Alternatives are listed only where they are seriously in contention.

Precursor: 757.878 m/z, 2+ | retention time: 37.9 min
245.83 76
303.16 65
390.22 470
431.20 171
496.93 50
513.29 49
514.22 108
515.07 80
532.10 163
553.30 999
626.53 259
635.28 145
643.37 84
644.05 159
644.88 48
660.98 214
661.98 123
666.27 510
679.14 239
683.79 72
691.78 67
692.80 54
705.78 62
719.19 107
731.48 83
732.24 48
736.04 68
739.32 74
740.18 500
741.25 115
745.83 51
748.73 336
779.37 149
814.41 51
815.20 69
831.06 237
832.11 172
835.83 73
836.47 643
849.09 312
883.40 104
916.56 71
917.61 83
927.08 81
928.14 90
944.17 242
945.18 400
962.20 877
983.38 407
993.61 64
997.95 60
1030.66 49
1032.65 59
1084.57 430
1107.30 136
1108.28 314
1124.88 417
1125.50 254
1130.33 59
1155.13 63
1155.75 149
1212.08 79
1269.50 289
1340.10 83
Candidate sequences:
#1 NMNATFGLIYSQR (99%)
Chemical formula: C66H103N19O20S | Monoisotopic mass: 1513.7347 Da | Backbone bonds with an ion: 10 of 12 | Protein: Adenylosuccinate lyase (C8U37_11340, A0A2T5IIG7) | Position in protein: 344-356 | Species: Trichococcus patagoniensis | Measured neutral mass: 1513.741 Da
Peak identities:
y2: 303.16
y3: 390.22
y4: 553.30
y5: 666.27
y6: 779.37
y7: 836.47
y8: 983.38
y9: 1084.57
y10: 1155.75
y11: 1269.50
y11 2+: 635.28
b2: 245.83
b4: 431.20
b5: 532.10
b6: 679.14
b7: 736.04
b8: 849.09
b9: 962.20
b10: 1125.50
y12-H2O 2+: 691.78
b5-H2O: 514.22
b7-NH3: 719.19
precursor-H2O 2+: 748.73

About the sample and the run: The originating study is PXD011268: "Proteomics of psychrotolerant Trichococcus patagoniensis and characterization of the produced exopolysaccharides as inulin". Material from Trichococcus patagoniensis was analysed. Recorded for this sample: strain: DSM 18806T; material: cells; treatment: growth at 30 °C; extract: French press lysate, in-gel tryptic digest; fraction: gel slice b. Proteins were cut into peptides with trypsin. Instrument: LTQ Orbitrap; fragmentation: CID. Fragment masses are of low resolution, good to about 0.5 m/z.